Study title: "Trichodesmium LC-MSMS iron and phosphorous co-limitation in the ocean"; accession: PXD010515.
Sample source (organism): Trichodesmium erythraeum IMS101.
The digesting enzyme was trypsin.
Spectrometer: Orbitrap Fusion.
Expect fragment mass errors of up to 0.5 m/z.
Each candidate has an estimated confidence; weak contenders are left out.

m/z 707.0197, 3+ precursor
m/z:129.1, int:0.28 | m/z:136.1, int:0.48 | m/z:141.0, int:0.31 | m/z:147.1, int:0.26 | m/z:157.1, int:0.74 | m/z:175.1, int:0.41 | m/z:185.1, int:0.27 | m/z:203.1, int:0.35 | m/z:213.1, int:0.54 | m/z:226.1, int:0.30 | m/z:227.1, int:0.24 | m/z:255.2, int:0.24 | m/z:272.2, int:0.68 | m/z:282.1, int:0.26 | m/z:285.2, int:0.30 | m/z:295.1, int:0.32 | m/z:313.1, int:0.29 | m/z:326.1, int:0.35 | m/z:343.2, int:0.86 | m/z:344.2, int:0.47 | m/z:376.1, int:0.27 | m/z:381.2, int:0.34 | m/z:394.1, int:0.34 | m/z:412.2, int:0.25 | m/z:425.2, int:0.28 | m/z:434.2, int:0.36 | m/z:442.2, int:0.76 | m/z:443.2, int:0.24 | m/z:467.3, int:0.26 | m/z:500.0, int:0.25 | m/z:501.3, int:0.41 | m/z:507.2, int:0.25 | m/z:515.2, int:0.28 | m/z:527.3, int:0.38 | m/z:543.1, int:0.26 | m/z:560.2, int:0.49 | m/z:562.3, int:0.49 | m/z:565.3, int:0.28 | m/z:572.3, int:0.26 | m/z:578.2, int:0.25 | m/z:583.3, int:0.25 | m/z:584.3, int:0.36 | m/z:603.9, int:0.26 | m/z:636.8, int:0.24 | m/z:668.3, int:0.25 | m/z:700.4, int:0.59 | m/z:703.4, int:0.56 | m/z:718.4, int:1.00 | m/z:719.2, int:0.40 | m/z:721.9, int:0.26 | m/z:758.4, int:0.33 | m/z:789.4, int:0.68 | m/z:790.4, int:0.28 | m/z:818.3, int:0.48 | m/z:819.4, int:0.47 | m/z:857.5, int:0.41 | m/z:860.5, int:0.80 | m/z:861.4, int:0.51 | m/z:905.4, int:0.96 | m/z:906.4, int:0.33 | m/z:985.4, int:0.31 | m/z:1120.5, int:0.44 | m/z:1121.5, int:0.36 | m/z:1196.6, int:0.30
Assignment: ALPAPDISSFSQSDNFVAPR 0.99
Mods: none | Chemical formula: C94H143N25O31 | Calculated mass: 2118.0382 Da | Precursor mass error: -0.4 ppm | Share of listed intensity explained: 33% | Bonds covered: 12 of 19 | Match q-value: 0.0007 | Order not shown by the fragments: A1-L2, A4-D6, I7-F10, S11-Q12
Peak labels:
157.1 a2 or y1-H2O
175.1 y1
185.1 b2
272.2 y2
282.1 b3
295.1 y5(2+)
343.2 y3
425.2 y4-NH3
442.2 y4
443.2 y4 iso1
565.3 b6
572.3 y5-NH3
703.4 y6
818.3 y7
905.4 y8
906.4 y8 iso1
1120.5 y10
1121.5 y10 iso1